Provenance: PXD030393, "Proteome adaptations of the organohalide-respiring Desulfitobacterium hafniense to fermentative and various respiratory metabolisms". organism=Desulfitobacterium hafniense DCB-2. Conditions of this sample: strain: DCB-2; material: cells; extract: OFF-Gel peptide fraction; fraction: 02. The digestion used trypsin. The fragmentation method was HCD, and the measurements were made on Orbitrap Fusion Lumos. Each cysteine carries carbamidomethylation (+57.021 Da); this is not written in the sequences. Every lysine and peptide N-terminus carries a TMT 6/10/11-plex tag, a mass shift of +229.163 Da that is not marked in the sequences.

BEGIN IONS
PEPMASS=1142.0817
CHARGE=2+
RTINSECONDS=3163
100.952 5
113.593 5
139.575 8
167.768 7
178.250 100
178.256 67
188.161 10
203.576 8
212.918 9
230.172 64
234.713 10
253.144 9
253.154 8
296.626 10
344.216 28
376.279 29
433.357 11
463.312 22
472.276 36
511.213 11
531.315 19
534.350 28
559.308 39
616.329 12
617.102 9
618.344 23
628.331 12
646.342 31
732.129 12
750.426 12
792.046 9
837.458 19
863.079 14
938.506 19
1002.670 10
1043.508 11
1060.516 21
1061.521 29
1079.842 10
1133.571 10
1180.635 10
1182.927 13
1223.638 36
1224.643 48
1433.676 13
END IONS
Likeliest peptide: NQSSPSTEPSTTSSEASK
Confidence in the match: 0.99
Modified residues: only the fixed ones
Calculated monoisotopic mass: 2282.1280 Da
Precursor error: +9.1 ppm
Share of listed intensity explained: 54%
Cleavages seen: 11 of 17
Protein match: Inner-membrane translocator (Dhaf_2257, B8FSS7)
Location: 370-387
Fragment ions: y(1) = 376.279 | y(2) = 463.312 | y(3) = 534.350 | y(5) = 750.426 | y(6) = 837.458 | y(7) = 938.506 | y(10) = 1223.638 | b(1) = 344.216 | b(2) = 472.276 | b(3) = 559.308 | b(4) = 646.342 | b(8) = 1060.516 | b(4)-H2O = 628.331 | a(3) = 531.315 | a(4) = 618.344 | prec-NH3++ = 1133.571 | cleaved tag = 230.172 | y(10) isotope = 1224.643